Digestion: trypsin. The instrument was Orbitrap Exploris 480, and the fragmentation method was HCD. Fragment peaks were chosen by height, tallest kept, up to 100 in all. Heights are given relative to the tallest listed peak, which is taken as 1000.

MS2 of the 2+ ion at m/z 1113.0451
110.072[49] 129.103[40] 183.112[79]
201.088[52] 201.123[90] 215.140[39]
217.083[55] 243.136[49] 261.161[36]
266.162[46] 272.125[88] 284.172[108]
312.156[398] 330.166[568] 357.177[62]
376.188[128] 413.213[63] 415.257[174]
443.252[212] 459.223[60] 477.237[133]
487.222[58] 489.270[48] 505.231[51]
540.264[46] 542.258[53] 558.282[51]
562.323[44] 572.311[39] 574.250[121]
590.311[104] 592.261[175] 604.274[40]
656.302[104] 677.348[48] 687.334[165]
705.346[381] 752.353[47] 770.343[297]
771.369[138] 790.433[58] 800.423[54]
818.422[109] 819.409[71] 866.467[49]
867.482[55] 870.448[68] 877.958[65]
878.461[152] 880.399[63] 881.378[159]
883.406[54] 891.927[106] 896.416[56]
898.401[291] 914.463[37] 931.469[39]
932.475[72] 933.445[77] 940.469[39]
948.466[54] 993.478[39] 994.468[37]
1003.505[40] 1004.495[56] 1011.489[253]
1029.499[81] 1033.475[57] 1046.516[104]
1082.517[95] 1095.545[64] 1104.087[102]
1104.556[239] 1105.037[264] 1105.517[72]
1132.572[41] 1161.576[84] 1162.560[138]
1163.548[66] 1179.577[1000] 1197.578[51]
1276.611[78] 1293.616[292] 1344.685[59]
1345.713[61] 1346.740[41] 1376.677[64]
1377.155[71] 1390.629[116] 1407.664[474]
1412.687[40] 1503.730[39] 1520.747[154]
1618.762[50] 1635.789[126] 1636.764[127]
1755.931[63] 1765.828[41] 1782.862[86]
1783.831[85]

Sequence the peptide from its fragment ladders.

With m/z 1113.0451 and charge 2+, the precursor has a neutral mass of 2224.076 Da.

y series | from C-terminus | start H2O + H+ (19.018):
y2 284.172: +265.154 = a gap that could be H + K
y3 413.213: +129.041 = E
y4 542.258: +129.045 = E
y5 656.302: +114.044 = N
y6 770.343: +114.041 = N
y7 898.401: +128.058 = Q
y8 1011.489: +113.088 = L/I
y9 1082.517: +71.028 = A
y10 1179.577: +97.060 = P
y11 1293.616: +114.039 = N
y12 1407.664: +114.048 = N
y13 1520.747: +113.083 = L/I
y14 1635.789: +115.042 = D
y15 1782.862: +147.073 = F
The gap from the last y ion to the whole peptide (MH+) is 442.22, which corresponds to residues not identified by this step

b series, N-terminal end first, starting from the mass of a proton (1.007):
b2 201.123: +200.116 = a gap that could be L/I + S, or T + V
b3 330.166: +129.043 = E
b4 443.252: +113.086 = L/I
b6 705.346: +262.094 = a gap that could be D + F, or M + M
b7 818.422: +113.076 = L/I
b8 932.475: +114.053 = N
b9 1046.516: +114.041 = N

So far the sequence reads <gap 200.116>ELFDLNNPALQNNEE<gap 265.154>, with masses in place of the unread parts. Any L could be I.

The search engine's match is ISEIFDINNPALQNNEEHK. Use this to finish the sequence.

200.116 Da is IS, whose residues add up to 200.116.
265.154 Da is HK, whose residues add up to 265.154.
Total: 2224.076 Da calculated, 2224.076 Da from the precursor.

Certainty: near certain
Fragment assignments: 1179.58 = y10, 330.17 = b3, 1407.66 = y12, 312.16 = b3-H2O, 705.35 = b6, 770.34 = y6, 1293.62 = y11, 898.40 = y7, 1011.49 = y8, 443.25 = b4, 415.26 = a4, 687.33 = b6-H2O, 881.38 = y7-NH3, 1520.75 = y13, 1162.56 = y10-NH3, 477.24 = internal-SEIF, 376.19 = internal-IFD, 1635.79 = y14, 1390.63 = y12-NH3, 818.42 = b7, 284.17 = y2, 891.93 = y15^2, 1046.52 = b9, 656.30 = y5, 1082.52 = y9, 201.12 = b2, 1782.86 = y15, 1161.58 = y10-H2O, 1029.50 = b9-NH3, 183.11 = b2-H2O, 932.48 = b8, 413.21 = y3, 880.40 = y7-H2O, 790.43 = a7, 217.08 = internal-SE, 800.42 = b7-H2O, 883.41 = y15-NH3^2, 948.47 = y16^2, 542.26 = y4, 1197.58 = b11-NH3, 505.23 = internal-EIFD, 1618.76 = y14-NH3, 110.07 = immonium H, 243.14 = internal-EI, 489.27 = internal-IFDI, 677.35 = a6, 266.16 = y2-H2O, 1765.83 = y15-NH3, 129.10 = y1-H2O, 993.48 = y8-H2O, 1503.73 = y13-NH3, 215.14 = internal-EI-CO, 572.31 = b5-H2O, 994.47 = y8-NH3, 914.46 = b8-H2O, 261.16 = internal-IF